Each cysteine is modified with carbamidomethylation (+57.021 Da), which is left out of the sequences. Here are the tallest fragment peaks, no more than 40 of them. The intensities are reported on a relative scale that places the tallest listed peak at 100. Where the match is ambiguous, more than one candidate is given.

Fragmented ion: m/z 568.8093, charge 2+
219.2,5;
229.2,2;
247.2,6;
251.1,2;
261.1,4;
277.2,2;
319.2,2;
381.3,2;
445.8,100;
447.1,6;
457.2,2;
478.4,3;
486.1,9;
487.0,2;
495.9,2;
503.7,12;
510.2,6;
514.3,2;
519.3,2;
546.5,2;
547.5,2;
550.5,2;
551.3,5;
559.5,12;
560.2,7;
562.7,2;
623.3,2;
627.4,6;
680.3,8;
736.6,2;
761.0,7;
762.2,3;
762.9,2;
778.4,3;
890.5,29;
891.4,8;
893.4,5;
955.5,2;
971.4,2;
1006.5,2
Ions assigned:
  219.2 a2
  229.2 b2-H2O
  247.2 b2
  445.8 y8++
  457.2 b4
  510.2 y4
  514.3 b5
  519.3 y9++
  559.5 prec-H2O++
  623.3 y5
  627.4 b6
  680.3 y6
  890.5 y8
  891.4 y8 iso1
  955.5 b9
Peptide matches:
1. VFPIGIGDRY (0.99)
PTMs: none
Elemental formula: C54H81N13O14
Intensity explained: 67%
Bond coverage: 6 of 9
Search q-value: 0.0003
Protein: von Willebrand factor (VWF, P04275)
Organism: Homo sapiens
Neutral mass: 1135.604 Da
Termini: one end was not made by the enzyme

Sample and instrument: The sample under study is from Homo sapiens. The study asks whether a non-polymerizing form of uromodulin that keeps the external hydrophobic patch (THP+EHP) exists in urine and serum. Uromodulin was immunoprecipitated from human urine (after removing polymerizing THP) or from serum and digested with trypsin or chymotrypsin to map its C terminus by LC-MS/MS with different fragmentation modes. The digesting enzyme was chymotrypsin. Fragmentation = CID. Fragment tolerance: 0.5 m/z.